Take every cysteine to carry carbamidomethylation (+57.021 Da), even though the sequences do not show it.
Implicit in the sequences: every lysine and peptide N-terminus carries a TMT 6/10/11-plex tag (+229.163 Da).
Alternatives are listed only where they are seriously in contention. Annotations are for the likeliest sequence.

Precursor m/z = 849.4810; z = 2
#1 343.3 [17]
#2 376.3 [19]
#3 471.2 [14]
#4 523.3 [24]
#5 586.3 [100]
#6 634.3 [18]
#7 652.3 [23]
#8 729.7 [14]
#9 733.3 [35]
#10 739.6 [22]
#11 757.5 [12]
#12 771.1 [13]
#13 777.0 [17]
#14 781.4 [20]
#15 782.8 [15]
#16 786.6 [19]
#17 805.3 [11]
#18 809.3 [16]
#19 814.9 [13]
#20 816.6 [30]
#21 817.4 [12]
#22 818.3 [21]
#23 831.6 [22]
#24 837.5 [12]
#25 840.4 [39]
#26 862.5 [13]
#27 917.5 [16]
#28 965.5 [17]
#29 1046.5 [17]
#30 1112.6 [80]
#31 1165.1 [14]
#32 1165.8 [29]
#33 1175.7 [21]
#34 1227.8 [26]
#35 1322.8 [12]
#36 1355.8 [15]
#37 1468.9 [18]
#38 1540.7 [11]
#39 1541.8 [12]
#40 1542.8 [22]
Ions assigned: 376.3 -> y1 +K; 523.3 -> y2 +F; 652.3 -> y3 +E; 781.4 -> y4 +E; 965.5 -> y6 +LA; 1112.6 -> y7 +F; 1355.8 -> y9 +QD; 343.3 -> b1 +L; 471.2 -> b2 +Q; 586.3 -> b3 +D; 733.3 -> b4 +F; 917.5 -> b6 +LA; 1046.5 -> b7 +E; 1175.7 -> b8 +E; 1322.8 -> b9 +F; 634.3 -> y3-H2O; 840.4 -> precursor-H2O^2
Peptide matches:
1. LQDFLAEEFK - near certain, 99%
PTMs: only the fixed ones
Theoretical neutral mass: 1696.9442 Da
Mass error: +1.9 ppm
Explained intensity: 55%
Bonds covered: 8 of 9

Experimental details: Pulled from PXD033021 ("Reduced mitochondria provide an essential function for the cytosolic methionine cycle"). Species sampled: Paratrimastix pyriformis. Experimental condition: material: cells; tmt channels: differential centrifugation subcellular fractions (LOPIT). Protease used: trypsin. The spectra come from Orbitrap Fusion, and fragmentation was by CID. Fragment masses are of low resolution, good to about 0.5 m/z.